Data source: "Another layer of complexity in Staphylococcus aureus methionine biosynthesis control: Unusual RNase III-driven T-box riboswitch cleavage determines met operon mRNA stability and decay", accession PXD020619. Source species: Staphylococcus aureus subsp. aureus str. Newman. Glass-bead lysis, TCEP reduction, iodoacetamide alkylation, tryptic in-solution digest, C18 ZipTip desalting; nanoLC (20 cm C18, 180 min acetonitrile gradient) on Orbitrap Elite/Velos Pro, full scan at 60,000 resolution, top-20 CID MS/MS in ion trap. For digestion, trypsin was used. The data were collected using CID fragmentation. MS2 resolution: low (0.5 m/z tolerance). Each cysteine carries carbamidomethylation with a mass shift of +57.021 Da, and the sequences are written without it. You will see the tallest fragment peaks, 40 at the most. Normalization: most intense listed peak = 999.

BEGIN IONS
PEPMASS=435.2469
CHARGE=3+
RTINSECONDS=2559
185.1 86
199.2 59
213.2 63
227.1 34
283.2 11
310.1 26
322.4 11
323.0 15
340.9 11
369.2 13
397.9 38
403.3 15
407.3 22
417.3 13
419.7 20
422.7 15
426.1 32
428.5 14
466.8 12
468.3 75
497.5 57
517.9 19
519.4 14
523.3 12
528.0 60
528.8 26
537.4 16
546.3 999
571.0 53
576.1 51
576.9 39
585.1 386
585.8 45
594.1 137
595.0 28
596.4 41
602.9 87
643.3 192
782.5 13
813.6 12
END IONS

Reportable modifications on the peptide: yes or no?
No, none to report.

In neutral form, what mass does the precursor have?
Result 1302.719 Da; calc: (m/z − 1.00728) × 3.

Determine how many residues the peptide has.
12 residues.

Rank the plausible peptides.
#1 VIGVPGDKVEYK (confidence 99%)

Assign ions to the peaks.
185.1 a2, 213.2 b2, 310.1 y2, 419.7 y7++, 468.3 y8++, 546.3 y10++, 594.1 y11-H2O++, 602.9 y11++

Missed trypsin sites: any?
1, located after K8.

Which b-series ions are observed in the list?
b2.